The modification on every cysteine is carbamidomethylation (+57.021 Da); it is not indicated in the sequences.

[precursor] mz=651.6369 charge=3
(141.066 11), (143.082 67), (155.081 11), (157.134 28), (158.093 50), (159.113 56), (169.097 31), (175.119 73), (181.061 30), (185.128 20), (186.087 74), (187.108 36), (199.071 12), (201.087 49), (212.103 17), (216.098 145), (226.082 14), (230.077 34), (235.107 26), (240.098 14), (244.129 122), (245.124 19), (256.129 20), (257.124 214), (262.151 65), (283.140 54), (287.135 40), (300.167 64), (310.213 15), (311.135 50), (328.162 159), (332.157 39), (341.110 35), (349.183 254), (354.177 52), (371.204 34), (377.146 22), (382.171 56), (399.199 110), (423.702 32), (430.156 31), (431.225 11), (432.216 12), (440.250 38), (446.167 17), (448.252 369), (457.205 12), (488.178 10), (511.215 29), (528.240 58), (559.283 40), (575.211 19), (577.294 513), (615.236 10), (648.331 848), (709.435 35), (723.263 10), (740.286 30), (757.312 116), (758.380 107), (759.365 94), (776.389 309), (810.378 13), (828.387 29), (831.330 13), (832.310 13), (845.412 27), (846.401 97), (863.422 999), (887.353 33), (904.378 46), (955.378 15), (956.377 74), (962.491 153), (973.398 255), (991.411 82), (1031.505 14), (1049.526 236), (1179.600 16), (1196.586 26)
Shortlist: {"AANAAENDFSVSQAEVSSR": "very high"}
Modified residues: none | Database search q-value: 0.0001 | Protein: ATP-binding cassette sub-family F member 1 (Abcf1, Q6P542) | Protein's organism: Mus musculus | Order not shown by the fragments: N7-D8
Peak annotations:
143.08 b(2)
158.09 y(1)-NH3
159.11 int. SV-CO
169.10 int. SV-H2O
175.12 y(1)
186.09 int. AN
187.11 int. SV
201.09 int. AE
216.10 int. SQ
230.08 int. ND
235.11 int. FS
240.10 b(3)-NH3
245.12 y(2)-NH3
257.12 b(3)
262.15 y(2)
287.14 int. SQA
300.17 a(4)
311.14 b(4)-NH3
328.16 b(4)
332.16 y(3)-NH3
349.18 y(3)
371.20 a(5)
377.15 int. NDF
382.17 b(5)-NH3
399.20 b(5)
423.70 y(8)-NH3²⁺
430.16 int. AEND
431.23 y(4)-NH3
432.22 y(8)²⁺
448.25 y(4)
511.22 b(6)-NH3
528.24 b(6)
559.28 y(5)-H2O
577.29 y(5)
648.33 y(6)
740.29 b(8)-NH3
757.31 b(8)
758.38 y(7)-H2O
759.37 y(7)-NH3
776.39 y(7)
845.41 y(8)-H2O
846.40 y(8)-NH3
863.42 y(8)
887.35 b(9)-NH3
904.38 b(9)
962.49 y(9)
973.40 b(10)-H2O
991.41 b(10)
1031.51 y(10)-H2O
1049.53 y(10)
1196.59 y(11)

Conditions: The biological material was derived from Mus musculus. Experimental condition: material: RNA pull-down eluate from differentiated neuronal cell lysate; extract: desthiobiotinylated RNA affinity purification. Protease for the digest: trypsin. Instrument of acquisition: Q Exactive HF. Peaks come from MaxQuant's processed lists, in which most multiply charged fragments are given as 1+.